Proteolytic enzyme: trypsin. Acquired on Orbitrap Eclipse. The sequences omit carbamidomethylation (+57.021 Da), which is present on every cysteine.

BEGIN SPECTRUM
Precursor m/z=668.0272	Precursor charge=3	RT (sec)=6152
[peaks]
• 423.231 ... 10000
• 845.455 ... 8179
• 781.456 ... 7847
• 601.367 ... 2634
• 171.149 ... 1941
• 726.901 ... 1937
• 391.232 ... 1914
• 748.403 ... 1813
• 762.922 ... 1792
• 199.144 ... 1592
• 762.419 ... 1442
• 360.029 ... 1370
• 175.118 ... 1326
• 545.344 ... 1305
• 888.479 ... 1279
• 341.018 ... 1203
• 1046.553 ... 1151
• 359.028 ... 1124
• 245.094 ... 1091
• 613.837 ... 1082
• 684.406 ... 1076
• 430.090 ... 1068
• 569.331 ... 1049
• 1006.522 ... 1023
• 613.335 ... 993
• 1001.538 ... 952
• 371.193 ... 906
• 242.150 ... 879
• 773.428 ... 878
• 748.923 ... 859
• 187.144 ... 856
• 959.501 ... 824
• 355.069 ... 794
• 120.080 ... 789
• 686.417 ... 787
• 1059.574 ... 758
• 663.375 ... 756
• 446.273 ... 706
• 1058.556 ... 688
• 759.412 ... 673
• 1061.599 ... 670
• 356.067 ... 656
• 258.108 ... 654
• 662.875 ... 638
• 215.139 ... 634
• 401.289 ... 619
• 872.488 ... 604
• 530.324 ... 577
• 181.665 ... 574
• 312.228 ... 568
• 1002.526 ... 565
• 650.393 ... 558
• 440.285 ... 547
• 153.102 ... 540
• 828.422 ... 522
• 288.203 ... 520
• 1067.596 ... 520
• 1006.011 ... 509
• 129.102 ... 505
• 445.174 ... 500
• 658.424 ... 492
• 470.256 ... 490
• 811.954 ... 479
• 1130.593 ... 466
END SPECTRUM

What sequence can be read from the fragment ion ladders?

The 3+ precursor at m/z 668.0272 corresponds to a neutral mass of 2001.060 Da.

In the y series, reading runs from the C-terminus and begins at water plus a proton (19.018):
y1 175.118: +156.100 = R
y2 288.203: +113.085 = L/I
y3 401.289: +113.086 = L/I
y4 530.324: +129.035 = E
y5 601.367: +71.043 = A
y6 748.403: +147.036 = M(+15.99)
y7 845.455: +97.052 = P
y(n) 1130.593: +285.138 = maybe E + R, or V + W; order not shown
From the last y ion up to MH+: 871.47 = a stretch that the mass alone does not identify

Stepping through the b ions from the N-terminus, beginning from a proton (1.007):
b2 199.144: +198.137 = a mass that would fit V + V
b3 312.228: +113.084 = L/I
b4 440.285: +128.057 = Q
b5 569.331: +129.046 = E
b6 759.412: +190.081 = W(+3.99)
b7 872.488: +113.076 = L/I
b8 1001.538: +129.050 = E
b9 1058.556: +57.018 = G

From b 1058.556, y 845.455 and the neutral mass: 99.06 = V

From these steps alone: {198.137}LQEW(kyn)LEGVPM(ox)AELLR. Mass does not tell L from I, so L stands for either.

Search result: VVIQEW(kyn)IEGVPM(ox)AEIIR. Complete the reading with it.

198.137 = VV (calculated 198.137)
The peptide's calculated mass is 2001.060 Da.

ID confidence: good, 90%
Matched peaks: 171.15 (a2) | 175.12 (y1) | 199.14 (b2) | 242.15 (int. IQ) | 245.09 (int. PM(ox)) | 258.11 (int. QE) | 288.20 (y2) | 312.23 (b3) | 371.19 (int. IQE) | 391.23 (y7-64^2) | 401.29 (y3) | 423.23 (y7^2) | 440.29 (b4) | 445.17 (int. PM(ox)AE) | 530.32 (y4) | 569.33 (b5) | 601.37 (y5) | 613.34 (y11-18^2) | 613.84 (y11-17^2) | 684.41 (y6-64) | 748.40 (y6) | 759.41 (b6) | 781.46 (y7-64) | 828.42 (y7-17) | 845.46 (y7) | 872.49 (b7) | 1001.54 (b8) | 1058.56 (b9) | 1130.59 (y10)